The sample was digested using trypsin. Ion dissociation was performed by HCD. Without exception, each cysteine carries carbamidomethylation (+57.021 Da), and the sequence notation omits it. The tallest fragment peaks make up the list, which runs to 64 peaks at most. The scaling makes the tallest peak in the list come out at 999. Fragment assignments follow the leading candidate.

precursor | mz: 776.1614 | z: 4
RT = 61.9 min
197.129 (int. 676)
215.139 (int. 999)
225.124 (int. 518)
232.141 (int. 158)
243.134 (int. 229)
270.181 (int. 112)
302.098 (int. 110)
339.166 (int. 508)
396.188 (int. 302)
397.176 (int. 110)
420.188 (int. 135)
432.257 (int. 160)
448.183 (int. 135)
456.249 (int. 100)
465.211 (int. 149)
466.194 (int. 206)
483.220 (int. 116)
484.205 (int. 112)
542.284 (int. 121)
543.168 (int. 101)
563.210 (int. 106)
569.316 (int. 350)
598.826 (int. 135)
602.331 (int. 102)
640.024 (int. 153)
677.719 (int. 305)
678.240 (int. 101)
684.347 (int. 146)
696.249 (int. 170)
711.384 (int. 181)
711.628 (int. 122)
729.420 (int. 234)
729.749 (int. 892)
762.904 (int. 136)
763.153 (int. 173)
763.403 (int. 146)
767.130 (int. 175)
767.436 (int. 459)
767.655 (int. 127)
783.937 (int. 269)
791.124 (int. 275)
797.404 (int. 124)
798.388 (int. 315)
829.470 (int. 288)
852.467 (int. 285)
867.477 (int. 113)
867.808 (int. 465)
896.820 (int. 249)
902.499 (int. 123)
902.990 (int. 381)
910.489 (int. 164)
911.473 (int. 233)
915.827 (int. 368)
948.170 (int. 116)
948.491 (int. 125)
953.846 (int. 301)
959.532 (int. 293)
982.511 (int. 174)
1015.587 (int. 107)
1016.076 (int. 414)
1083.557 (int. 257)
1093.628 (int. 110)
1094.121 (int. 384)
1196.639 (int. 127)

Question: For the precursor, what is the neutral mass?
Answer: Using (m/z − 1.00728) × 4, the mass is 3100.616 Da.

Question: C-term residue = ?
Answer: That is arginine (R).

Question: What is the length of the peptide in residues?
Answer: Residues: 30.

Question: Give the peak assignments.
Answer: a_2+ at 215.139, b_2-H2O+ at 225.124, y_2+ at 232.141, b_2+ at 243.134, int LGV at 270.181, int DDA at 302.098, b_3-H2O+ at 339.166, b_4-H2O+ at 396.188, b_4-NH3+ at 397.176, y_4+ at 432.257, b_5-H2O+ at 483.220, b_5-NH3+ at 484.205, y_10++ at 542.284, y_5+ at 569.316, y_11++ at 598.826, y_17+++ at 602.331, y_18+++ at 640.024, y_19+++ at 677.719, y_6+ at 684.347, y_21+++ at 729.749, y_15++ at 783.937, y_23+++ at 791.124, y_7+ at 798.388, y_24+++ at 829.470, y_16++ at 852.467, y_25+++ at 867.808, y_26+++ at 896.820, y_17++ at 902.990, y_8+ at 911.473, y_27+++ at 915.827, y_28+++ at 953.846, y_18++ at 959.532, y_9+ at 982.511, y_19++ at 1016.076, y_10+ at 1083.557, y_21++ at 1094.121, y_11+ at 1196.639

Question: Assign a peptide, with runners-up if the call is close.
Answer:
1. ELNGSDDALGVLITHGTLVITALNN[Deamidated]HTVGR | 0.95

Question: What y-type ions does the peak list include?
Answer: y2, y4, y5, y6, y7, y8, y9, y10, y11, y15, y16, y17, y18, y19, y21, y23, y24, y25, y26, y27 and y28.

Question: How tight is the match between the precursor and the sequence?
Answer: Referenced to the computed m/z of 776.1611, the error is +0.4 ppm.

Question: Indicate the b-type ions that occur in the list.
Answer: b2.

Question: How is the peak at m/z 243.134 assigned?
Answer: The signal at m/z 243.134 is annotated b_2+: the first 2 residues (EL), charge 1+.